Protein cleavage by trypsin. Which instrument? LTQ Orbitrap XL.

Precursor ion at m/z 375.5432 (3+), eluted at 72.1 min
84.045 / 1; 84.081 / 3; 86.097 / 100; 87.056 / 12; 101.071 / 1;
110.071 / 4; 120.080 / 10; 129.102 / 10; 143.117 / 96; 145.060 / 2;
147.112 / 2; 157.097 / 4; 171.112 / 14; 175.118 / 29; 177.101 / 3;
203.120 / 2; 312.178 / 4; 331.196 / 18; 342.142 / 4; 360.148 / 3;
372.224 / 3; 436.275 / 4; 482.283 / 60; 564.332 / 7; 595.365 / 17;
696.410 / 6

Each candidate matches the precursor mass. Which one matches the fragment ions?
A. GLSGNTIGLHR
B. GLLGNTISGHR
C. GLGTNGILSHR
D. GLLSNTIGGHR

Answer: A

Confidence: very high
Fragment ions: immonium L/I = 86.097 | immonium N = 87.056 | immonium H = 110.071 | a2 = 143.117 | int. SG = 145.060 | b2 = 171.112 | y1 = 175.118 | y2 = 312.178 | int. SGNT = 360.148 | y4 = 482.283 | y5 = 595.365 | y6 = 696.410